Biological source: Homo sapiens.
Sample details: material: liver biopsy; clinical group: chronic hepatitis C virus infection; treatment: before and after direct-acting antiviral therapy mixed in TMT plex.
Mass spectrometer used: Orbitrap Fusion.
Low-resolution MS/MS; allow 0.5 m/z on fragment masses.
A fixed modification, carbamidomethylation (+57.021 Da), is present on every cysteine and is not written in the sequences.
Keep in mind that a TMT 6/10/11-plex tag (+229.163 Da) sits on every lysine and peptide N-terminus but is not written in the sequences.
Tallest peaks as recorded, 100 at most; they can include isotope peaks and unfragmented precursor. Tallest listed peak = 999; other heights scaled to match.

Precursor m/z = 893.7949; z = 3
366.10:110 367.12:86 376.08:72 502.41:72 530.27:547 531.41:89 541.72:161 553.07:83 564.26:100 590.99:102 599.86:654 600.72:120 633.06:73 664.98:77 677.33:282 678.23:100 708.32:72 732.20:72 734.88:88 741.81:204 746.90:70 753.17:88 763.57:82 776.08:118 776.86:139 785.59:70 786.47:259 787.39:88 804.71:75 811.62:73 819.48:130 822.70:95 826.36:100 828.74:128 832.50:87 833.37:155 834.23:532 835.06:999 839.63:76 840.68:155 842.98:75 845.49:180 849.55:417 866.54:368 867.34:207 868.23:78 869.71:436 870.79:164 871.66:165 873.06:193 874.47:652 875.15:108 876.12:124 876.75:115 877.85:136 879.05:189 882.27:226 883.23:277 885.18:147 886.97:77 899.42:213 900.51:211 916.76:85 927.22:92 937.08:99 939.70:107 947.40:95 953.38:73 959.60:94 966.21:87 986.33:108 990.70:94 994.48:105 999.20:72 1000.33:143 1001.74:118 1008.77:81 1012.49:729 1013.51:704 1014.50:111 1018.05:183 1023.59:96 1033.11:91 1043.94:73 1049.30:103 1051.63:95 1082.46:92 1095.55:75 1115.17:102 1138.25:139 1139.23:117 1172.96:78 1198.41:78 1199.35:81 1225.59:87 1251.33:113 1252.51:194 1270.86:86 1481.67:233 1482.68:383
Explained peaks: 376.08: y1, 530.27: y3, 677.33: y4, 1198.41: y9, 599.86: y9^2, 834.23: y13^2, 947.40: y15^2, 899.42: b7, 1012.49: b8, 1481.67: b12, 741.81: b12^2, 502.41: y8-H3PO4^2, 1172.96: y20-H2O^2, 953.38: b17-H3PO4^2, 531.41: y3 isotope, 678.23: y4 isotope
Candidate: SGLGELILPENEPGS[Phospho]SIM[Oxidation]PGK 70% / SGLGELILPENEPGSS[Phospho]IM[Oxidation]PGK 30%
The site of the modification is ambiguous.
Protein match: Fumarate hydratase, mitochondrial (FH, P07954)
Residues: 351-371
Taxon: Homo sapiens
Neutral mass: 2678.363 Da